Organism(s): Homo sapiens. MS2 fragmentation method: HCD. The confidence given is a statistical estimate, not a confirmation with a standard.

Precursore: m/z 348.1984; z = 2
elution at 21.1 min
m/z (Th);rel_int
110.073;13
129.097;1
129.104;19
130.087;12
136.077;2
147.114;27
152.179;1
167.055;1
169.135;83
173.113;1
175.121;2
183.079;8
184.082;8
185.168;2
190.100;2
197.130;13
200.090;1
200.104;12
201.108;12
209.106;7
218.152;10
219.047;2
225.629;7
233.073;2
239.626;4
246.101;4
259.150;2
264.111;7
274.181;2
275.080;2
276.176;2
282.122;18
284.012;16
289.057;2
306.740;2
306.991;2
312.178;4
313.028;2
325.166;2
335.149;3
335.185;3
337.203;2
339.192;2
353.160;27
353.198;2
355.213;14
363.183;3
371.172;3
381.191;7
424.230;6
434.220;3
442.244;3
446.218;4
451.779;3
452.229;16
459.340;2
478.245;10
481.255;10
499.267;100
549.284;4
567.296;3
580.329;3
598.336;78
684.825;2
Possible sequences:
1. PVGSHAK (0.99)
PTMs: none | Formula: C30H50N10O9 | Calculated mass: 694.3762 Da | Cleavages seen: 6 of 6 | Species: Homo sapiens | Order not fixed by the main ion series: none
Ion assignments: 110.073: H immonium, 129.104: y1-H2O, 130.087: y1-NH3, 147.114: y1, 169.135: a2, 197.130: b2, 209.106: internal HA, 218.152: y2, 239.626: b5++, 264.111: internal GSH-H2O, 282.122: internal GSH, 337.203: y3-H2O, 339.192: p-H2O++, 353.160: internal GSHA, 355.213: y3, 381.191: internal VGSH, 424.230: y4-H2O, 442.244: y4, 478.245: b5, 481.255: y5-H2O, 499.267: y5, 549.284: b6, 580.329: y6-H2O, 598.336: y6